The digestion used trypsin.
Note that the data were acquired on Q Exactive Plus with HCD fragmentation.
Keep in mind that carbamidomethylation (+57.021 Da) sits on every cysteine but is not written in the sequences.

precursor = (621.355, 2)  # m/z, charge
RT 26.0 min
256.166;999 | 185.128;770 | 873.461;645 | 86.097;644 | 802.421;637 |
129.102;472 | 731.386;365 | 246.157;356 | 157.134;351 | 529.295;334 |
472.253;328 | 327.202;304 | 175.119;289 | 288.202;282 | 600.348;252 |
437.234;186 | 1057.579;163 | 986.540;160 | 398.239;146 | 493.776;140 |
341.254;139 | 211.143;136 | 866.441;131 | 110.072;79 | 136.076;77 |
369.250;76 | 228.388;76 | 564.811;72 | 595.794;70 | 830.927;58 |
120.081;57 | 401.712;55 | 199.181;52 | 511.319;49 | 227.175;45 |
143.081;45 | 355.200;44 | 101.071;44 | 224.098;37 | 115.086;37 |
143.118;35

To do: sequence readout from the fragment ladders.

The precursor is at m/z 621.355, its charge is 2+, and its neutral mass is 1240.695 Da.

y series, C-terminal end first, starting from the mass of water plus a proton (19.018):
y1 175.119: +156.101 = R
y2 246.157: +71.038 = A
y4 472.253: +226.096 = maybe E + P; order not shown
y5 600.348: +128.095 = K
y6 731.386: +131.038 = M
y7 802.421: +71.035 = A
y8 873.461: +71.040 = A
y9 986.540: +113.079 = L/I
y10 1057.579: +71.039 = A
MH+ minus the last y ion: 184.12 = maybe A + L/I; order not shown

b series read N-terminus first; origin at a proton (1.007):
b2 185.128: +184.121 = maybe A + L/I; order not shown
b3 256.166: +71.038 = A
b4 369.250: +113.084 = L/I
b6 511.319: +142.069 = perhaps A + A

Together the steps give (184.121 Da)ALAAMK(226.096 Da)AR, with each open stretch written as its mass. I and L are not distinguished.

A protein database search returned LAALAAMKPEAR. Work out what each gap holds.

184.121: LA, 184.121 by calculation
226.096: PE, 226.095 by calculation
Peptide mass: 1240.696 Da (calculated).

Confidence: 0.99
Assignments: b3 (256.166), b2 (185.128), y8 (873.461), immonium L/I (86.097), y7 (802.421), y6 (731.386), y2 (246.157), a2 (157.134), y10++ (529.295), y4 (472.253), int AALA (327.202), y1 (175.119), y5 (600.348), y8++ (437.234), y10 (1057.579), y9 (986.540), y9++ (493.776), a4 (341.254), b4 (369.250), y11++ (564.811), y7++ (401.712), b6 (511.319), int AA (143.081), int KPE (355.200), int AA-CO (115.086)